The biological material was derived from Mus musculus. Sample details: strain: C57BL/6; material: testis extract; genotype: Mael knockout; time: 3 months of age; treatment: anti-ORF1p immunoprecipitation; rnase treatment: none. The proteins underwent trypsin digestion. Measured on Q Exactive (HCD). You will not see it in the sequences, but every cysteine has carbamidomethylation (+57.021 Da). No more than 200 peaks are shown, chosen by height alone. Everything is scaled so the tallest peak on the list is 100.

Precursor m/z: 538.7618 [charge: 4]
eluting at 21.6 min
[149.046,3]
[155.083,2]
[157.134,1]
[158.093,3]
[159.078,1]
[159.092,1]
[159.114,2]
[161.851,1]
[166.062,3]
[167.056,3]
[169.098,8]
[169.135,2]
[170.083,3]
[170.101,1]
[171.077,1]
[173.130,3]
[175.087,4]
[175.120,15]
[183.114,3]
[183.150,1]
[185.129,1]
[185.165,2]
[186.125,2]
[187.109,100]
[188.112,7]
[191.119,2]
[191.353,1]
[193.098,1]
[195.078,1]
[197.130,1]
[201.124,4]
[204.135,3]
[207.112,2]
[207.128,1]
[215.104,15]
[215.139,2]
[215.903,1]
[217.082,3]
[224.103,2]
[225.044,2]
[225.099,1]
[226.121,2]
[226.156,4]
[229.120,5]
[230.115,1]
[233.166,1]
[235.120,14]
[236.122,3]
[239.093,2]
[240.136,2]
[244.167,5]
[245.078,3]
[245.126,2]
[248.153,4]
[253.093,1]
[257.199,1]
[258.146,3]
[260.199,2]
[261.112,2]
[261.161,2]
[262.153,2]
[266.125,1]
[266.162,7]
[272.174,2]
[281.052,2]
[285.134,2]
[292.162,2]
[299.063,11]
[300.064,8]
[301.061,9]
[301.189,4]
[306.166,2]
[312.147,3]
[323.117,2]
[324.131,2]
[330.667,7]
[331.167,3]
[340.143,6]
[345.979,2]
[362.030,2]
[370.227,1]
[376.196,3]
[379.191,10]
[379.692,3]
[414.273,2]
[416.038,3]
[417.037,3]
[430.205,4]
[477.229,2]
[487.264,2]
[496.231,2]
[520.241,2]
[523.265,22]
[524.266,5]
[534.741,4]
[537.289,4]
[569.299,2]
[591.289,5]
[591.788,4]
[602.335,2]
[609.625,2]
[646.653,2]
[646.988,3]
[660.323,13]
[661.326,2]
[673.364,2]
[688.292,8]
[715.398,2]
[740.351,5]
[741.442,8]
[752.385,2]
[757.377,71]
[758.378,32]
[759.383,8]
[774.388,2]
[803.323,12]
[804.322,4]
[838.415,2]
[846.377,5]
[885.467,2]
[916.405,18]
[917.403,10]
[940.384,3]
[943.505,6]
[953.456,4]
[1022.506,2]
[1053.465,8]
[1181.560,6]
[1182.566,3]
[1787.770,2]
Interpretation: DVLDEESRADHKPHFNSR
Confidence: 0.90
Molecular formula: C90H138N30O32 | Backbone bonds with an ion: 8 of 17 | Protein match: Sorting nexin-16 (Snx16, Q8C080) | Residues: 306-323 | Taxon: Mus musculus
Annotated peaks:
175.12,y1
262.15,y2
376.20,y3
523.27,y4
660.32,y5
330.67,y5(2+)
757.38,y6
379.19,y6(2+)
885.47,y7
646.65,y16(3+)
215.10,b2
158.09,y1-17
245.13,y2-17
740.35,y6-17
187.11,a2
201.12,int LD-28
217.08,int ES
225.10,int DH-28
226.16,int KP
229.12,int LD
235.12,int PH
245.08,int DE
253.09,int DH
266.16,int HK
285.13,int HF
324.13,int ADH
430.21,int SRAD
496.23,int PHFN
188.11,a2+i
236.12,int PH+i
331.17,y5(2+)+i
379.69,y6(2+)+i
524.27,y4+i
646.99,y16(3+)+i
661.33,y5+i
758.38,y6+i
759.38,y6+2i